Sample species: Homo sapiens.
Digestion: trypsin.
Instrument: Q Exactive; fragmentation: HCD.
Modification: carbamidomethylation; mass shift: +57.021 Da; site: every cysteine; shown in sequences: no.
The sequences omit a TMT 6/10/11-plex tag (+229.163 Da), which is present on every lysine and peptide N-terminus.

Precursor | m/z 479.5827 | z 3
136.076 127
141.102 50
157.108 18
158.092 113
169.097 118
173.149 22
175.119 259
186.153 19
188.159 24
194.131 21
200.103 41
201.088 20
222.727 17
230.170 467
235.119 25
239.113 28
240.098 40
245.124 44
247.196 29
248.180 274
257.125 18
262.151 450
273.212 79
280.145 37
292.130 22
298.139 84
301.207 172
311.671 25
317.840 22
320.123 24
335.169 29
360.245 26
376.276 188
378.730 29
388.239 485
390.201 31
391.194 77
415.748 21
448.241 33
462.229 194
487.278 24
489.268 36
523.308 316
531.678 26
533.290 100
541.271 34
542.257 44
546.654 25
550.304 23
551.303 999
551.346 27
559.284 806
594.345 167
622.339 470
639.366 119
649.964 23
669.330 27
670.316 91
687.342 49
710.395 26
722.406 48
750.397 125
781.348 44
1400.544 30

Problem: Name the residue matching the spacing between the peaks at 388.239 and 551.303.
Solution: Observed 163.064, residue mass 163.063, matched to tyrosine (Y).

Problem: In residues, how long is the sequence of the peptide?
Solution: Residue count: 11.

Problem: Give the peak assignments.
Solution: 551.303: b3, 559.284: y5, 388.239: b2, 622.339: b4, 230.170: intact tag, 262.151: y2, 523.308: a3, 175.119: y1, 462.229: y4, 301.207: b1, 594.345: a4, 136.076: immonium Y, 750.397: b5, 169.097: int(PA), 158.092: y1-NH3, 533.290: b3-H2O, 670.316: y6-NH3, 298.139: int(PAE), 273.212: a1, 391.194: y3, 141.102: int(PA-CO), 687.342: y6, 722.406: a5, 245.124: y2-NH3, 542.257: y5-NH3, 200.103: int(AQ), 280.145: y5²⁺, 541.271: y5-H2O, 335.169: y6-H2O²⁺, 669.330: y6-H2O, 360.245: a2, 201.088: int(AE), 257.125: int(QQ), 157.108: y1-H2O

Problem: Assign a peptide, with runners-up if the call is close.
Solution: ASYAQQPAESR, probability 99%